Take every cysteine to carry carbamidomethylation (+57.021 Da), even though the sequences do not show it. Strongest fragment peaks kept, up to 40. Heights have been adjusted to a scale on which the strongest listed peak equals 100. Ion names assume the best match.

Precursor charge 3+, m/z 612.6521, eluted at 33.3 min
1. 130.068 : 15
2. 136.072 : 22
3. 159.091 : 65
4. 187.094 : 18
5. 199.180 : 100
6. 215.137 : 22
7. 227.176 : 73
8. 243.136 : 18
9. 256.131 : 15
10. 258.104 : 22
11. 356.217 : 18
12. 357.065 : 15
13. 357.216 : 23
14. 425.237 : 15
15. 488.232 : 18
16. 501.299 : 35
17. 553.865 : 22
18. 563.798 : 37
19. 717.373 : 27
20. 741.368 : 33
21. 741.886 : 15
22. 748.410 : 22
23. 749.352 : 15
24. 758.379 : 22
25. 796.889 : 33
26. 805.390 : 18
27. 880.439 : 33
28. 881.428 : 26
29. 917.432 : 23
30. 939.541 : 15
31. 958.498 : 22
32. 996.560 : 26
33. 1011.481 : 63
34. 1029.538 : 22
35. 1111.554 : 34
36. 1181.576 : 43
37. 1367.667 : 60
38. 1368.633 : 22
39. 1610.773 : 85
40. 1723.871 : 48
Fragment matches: y4 at 501.30; y6 at 717.37; y7 at 880.44; y8 at 1011.48; y10 at 1181.58; y12 at 1367.67; y14²⁺ at 805.39; b2 at 227.18; b3 at 356.22; y14-NH3²⁺ at 796.89; a2 at 199.18; internal LE-CO at 215.14; internal LE at 243.14
Candidate: LLELGEAVMYSEPEKK
Conf.: very high, 99%
Molecular formula: C82H134N18O27S | Calculated monoisotopic mass: 1834.9387 Da | Cleavages seen: 8 of 15 | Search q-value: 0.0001 | Protein match: leucine--tRNA ligase (CEY00_Acc09768, A0A2R6R3Y6) | Taxon: Actinidia chinensis | Neutral mass: 1834.934 Da | Residues the ladder does not order: G5-E6, A7-V8, S11-E12, P13-K16

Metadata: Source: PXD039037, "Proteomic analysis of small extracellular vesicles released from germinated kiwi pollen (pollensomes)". Species sampled: Actinidia chinensis. The sample: material: extracellular vesicles from pollen; treatment: germinated pollen; medium: germination medium (10% sucrose, boric acid, calcium nitrate). Proteins were digested with trypsin. What were the spectra measured on? TripleTOF 6600.